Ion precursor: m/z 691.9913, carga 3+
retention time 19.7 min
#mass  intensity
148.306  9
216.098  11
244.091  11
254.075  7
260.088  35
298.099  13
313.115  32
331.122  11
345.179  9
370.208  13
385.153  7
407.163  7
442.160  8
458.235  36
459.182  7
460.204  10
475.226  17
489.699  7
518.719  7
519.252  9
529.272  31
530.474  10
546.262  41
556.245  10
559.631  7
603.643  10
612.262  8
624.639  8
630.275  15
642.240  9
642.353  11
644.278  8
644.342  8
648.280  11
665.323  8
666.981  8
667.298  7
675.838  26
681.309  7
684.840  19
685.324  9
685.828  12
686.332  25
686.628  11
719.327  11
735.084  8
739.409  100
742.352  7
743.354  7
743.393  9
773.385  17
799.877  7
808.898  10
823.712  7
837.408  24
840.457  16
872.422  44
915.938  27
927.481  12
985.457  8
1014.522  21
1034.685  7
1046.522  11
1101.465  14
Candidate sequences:
- NESAGFVGHETATNIARNEG: 0.90
PTMs: none | Theoretical neutral mass: 2072.9512 Da | Cleavages seen: 8 of 19 | Protein match: Late embryogenesis abundant protein D-34-like isoform X1 (LOC101495601, A0A1S3DX03) | Species: Cicer arietinum | Precursor neutral mass: 2072.952 Da | Order not fixed by the main ion series: N1-E2, A4-G5, F6-V7, G8-E10, T11-T13, N14-I15, R17-G20
Fragment ions: 475.226 -> y4; 546.262 -> y5; 773.385 -> y7; 1046.522 -> y10; 685.324 -> y13++; 872.422 -> y17++; 915.938 -> y18++; 244.091 -> b2; 331.122 -> b3; 459.182 -> b5; 799.877 -> y15-NH3++; 313.115 -> b3-H2O; 442.160 -> b5-NH3; 556.245 -> b11-H2O++; 216.098 -> a2; 685.828 -> y13++ isotope

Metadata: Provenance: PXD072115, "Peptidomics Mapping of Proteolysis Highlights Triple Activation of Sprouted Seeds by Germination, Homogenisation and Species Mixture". The measurements were made on timsTOF Pro.